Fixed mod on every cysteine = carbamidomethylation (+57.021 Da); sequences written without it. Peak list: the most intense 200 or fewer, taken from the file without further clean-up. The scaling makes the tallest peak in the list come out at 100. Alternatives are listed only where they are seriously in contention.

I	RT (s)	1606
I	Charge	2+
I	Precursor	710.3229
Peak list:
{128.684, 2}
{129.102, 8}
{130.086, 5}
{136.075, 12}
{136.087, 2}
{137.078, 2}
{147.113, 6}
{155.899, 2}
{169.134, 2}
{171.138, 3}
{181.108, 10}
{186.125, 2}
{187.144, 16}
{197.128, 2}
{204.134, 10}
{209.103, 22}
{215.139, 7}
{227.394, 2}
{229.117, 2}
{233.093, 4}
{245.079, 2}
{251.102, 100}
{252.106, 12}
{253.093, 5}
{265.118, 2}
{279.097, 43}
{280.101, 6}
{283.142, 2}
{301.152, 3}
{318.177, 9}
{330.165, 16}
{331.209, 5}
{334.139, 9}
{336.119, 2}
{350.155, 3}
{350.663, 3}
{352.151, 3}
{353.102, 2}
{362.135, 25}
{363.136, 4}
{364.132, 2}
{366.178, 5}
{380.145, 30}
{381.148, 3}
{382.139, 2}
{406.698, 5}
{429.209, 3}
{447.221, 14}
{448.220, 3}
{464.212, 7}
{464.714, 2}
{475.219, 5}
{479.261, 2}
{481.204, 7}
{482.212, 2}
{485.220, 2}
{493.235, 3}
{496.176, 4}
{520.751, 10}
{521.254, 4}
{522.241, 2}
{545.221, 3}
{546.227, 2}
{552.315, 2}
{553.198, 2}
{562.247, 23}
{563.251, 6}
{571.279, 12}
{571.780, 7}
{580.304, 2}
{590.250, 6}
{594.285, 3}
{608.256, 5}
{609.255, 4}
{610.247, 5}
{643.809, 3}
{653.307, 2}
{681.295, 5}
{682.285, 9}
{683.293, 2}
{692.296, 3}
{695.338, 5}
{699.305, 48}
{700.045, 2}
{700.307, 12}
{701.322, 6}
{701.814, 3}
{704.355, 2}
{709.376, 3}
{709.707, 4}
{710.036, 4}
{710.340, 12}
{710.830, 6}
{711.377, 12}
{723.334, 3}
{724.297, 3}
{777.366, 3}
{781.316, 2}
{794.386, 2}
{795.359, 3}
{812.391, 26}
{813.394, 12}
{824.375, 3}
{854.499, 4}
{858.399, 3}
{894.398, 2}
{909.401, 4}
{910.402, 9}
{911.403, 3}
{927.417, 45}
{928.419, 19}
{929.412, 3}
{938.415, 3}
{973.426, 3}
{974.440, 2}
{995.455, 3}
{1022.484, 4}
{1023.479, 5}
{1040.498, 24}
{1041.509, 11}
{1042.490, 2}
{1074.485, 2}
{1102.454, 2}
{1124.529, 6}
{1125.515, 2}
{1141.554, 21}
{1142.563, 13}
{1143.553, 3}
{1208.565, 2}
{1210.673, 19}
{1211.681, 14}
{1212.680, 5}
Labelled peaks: 147.113 is y1 +K, 204.134 is y2 +G, 318.177 is y3 +N, 447.221 is y4 +E, 562.247 is y5 +D, 699.305 is y6 +H, 350.155 is y6^2+, 812.391 is y7 +I, 406.698 is y7^2+, 927.417 is y8 +D, 464.212 is y8^2+, 1040.498 is y9 +L, 520.751 is y9^2+, 1141.554 is y10 +T, 571.279 is y10^2+, 279.097 is b2 +DY, 380.145 is b3 +T, 493.235 is b4 +L, 608.256 is b5 +D, 858.399 is b7 +IH, 973.426 is b8 +D, 129.102 is y1-H2O, 130.086 is y1-NH3, 186.125 is y2-H2O, 301.152 is y3-NH3, 429.209 is y4-H2O, 545.221 is y5-NH3, 681.295 is y6-H2O, 682.285 is y6-NH3, 794.386 is y7-H2O, 795.359 is y7-NH3, 909.401 is y8-H2O, 1022.484 is y9-H2O, 1023.479 is y9-NH3, 1124.529 is y10-NH3, 643.809 is y11-H2O^2+, 362.135 is b3-H2O, 475.219 is b4-H2O, 590.250 is b5-H2O, 251.102 is a2, 352.151 is a3, 701.322 is precursor-H2O^2+, 701.814 is precursor-NH3^2+, 187.144 is TL-CO internal, 197.128 is TL-H2O internal, 215.139 is TL internal, 229.117 is LD internal, 245.079 is DE internal, 253.093 is HD internal, 265.118 is YT internal, 330.165 is TLD internal, 366.178 is DIH internal, 479.261 is LDIH internal, 481.204 is DIHD internal, 496.176 is HDEN internal, 136.075 is immonium Y, 137.078 is immonium Y isotope, 252.106 is a2 isotope, 280.101 is b2 isotope, 363.136 is b3-H2O isotope, 381.148 is b3 isotope, 464.714 is y8^2+ isotope, 482.212 is DIHD internal isotope, 521.254 is y9^2+ isotope, 546.227 is y5-NH3 isotope, 563.251 is y5 isotope, 571.780 is y10^2+ isotope, 609.255 is b5 isotope, 683.293 is y6-NH3 isotope, 700.307 is y6 isotope, 813.394 is y7 isotope, 928.419 is y8 isotope, 1041.509 is y9 isotope, 1142.563 is y10 isotope
Proposed sequence: DYTLDIHDENGK, probability 99%
Formula: C60H90N16O24
Precursor error: -0.1 ppm
Share of listed intensity explained: 76%
Bonds covered: 10 of 11
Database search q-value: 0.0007
Protein: Aerobic glycerol-3-phosphate dehydrogenase (glpD, P13035)
Species: Escherichia coli
Neutral mass: 1418.631 Da
Residues whose order the peaks leave open: D1-Y2

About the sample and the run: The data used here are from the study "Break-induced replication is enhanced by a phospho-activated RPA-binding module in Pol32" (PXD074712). Species in the dataset: Escherichia coli and Saccharomyces cerevisiae. Sample details: material: recombinant Trx-Pol32 RBM (aa 248-264) fusion protein expressed in E. coli; treatment: in vitro kinase reaction with TAP-tagged Rim11. Digestion protease: trypsin. For these measurements the instrument was Orbitrap Exploris 480 and fragmentation was done by HCD.